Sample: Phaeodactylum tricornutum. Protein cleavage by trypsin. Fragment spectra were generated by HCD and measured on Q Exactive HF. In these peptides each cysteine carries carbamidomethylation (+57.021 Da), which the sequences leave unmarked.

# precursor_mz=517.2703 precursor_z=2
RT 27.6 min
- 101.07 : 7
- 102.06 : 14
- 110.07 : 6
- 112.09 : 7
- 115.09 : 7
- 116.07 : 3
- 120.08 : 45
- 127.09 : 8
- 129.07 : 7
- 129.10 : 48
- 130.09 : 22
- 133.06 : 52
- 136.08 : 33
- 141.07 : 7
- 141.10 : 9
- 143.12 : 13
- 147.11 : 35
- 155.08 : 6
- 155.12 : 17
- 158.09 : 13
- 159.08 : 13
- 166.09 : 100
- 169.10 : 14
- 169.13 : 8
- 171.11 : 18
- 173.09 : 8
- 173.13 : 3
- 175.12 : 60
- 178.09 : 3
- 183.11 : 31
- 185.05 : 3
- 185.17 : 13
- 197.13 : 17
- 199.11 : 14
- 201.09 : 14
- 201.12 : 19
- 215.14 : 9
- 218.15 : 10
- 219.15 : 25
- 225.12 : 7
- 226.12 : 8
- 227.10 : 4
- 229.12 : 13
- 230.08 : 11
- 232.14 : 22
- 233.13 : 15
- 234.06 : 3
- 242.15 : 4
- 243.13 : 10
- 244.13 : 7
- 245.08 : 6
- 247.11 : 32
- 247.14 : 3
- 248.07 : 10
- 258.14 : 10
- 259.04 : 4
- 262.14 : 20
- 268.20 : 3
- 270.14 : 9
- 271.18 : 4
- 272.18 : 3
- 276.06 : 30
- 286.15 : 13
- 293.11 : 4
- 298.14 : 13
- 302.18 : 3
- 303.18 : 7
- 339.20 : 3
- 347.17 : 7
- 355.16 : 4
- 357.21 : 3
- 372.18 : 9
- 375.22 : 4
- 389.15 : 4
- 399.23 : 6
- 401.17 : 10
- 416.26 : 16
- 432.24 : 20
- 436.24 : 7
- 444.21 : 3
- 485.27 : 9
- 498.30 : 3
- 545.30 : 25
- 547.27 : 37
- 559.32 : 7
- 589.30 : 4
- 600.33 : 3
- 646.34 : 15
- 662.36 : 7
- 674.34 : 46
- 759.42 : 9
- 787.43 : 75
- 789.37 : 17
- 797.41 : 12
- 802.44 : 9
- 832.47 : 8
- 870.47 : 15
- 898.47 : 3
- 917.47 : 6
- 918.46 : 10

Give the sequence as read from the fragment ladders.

The precursor at m/z 517.2703, charge 2+, has a neutral mass of 1032.526 Da.

Beginning at water plus a proton (19.018), read the y ions from the C-terminus:
y1 175.12: +156.10 = R
y2 303.18: +128.06 = Q
y3 416.26: +113.08 = L/I
y4 545.30: +129.04 = E
y5 674.34: +129.04 = E
y6 787.43: +113.09 = L/I
Whole peptide (MH+) minus the last y ion: 246.10 = a gap, perhaps M(+15.99) + V

From these steps alone: <246.10>LEELQR. L stands for leucine or isoleucine, which have the same mass.

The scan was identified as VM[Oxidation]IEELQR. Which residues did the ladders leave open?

VM[Oxidation] accounts for the 246.10 gap (calc. 246.104).
Total: 1032.527 Da calculated, 1032.526 Da from the precursor.

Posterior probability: 99%
Marked peaks:
175.12,y1 +R
303.18,y2 +Q
416.26,y3 +L
545.30,y4 +E
674.34,y5 +E
787.43,y6 +I
247.11,b2 +VM[Oxidation]
158.09,y1-17
286.15,y2-17
399.23,y3-17
183.11,b2-64
485.27,precursor-64^2
372.18,int(IEE)
101.07,imm(Q)
102.06,imm(E)
112.09,imm(R-17)